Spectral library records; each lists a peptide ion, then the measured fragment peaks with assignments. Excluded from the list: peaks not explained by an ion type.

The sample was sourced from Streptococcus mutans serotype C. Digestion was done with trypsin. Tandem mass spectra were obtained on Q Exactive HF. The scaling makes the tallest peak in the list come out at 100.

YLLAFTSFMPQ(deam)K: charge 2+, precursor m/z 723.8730
104.053[2] imm M
120.081[21] imm F
129.102[12] y1-H2O
136.076[100] imm Y
147.113[10] y1
157.134[7] internal-LA-CO
185.129[10] internal-LA
199.108[3] internal-PQ(deam)-CO
199.180[5] internal-LL-CO
219.112[2] internal-AF
227.103[9] internal-PQ(deam)
227.176[6] internal-LL
235.108[3] internal-SF
249.159[96] a2
258.145[7] y2-H2O
276.154[2] y2
277.154[69] b2
298.213[3] internal-LLA
318.145[4] internal-FTS-H2O
332.198[2] internal-LAF
336.155[3] internal-FTS
355.199[3] y3-H2O
372.223[25] b3-H2O
373.208[58] y3
390.240[14] b3
504.250[11] y4
651.317[8] y5
738.351[11] y6
839.398[19] y7
986.463[22] y8
1057.502[21] y9
1170.586[26] y10
Reliability: secure

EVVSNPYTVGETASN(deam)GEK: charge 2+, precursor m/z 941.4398
201.123[53] a2
202.083[4] internal-SN
211.108[6] b2-H2O
229.118[55] b2
233.129[7] internal-PY-CO
261.124[6] internal-PY
301.149[7] internal-VSN
310.177[17] b3-H2O
328.186[17] b3
333.177[18] y3
397.208[7] b4-H2O
430.191[5] y4-H2O
448.203[22] y4
511.246[6] b5-H2O
535.235[18] y5
606.272[16] y6
677.312[5] y13++
707.319[22] y7
836.355[6] y8
875.372[8] y9-H2O
893.382[71] y9
974.446[5] y10-H2O
992.448[35] y10
1093.501[41] y11
1256.548[17] y12
1335.597[16] y13-H2O
1353.611[100] y13
1467.660[7] y14
1554.671[14] y15
Reliability: secure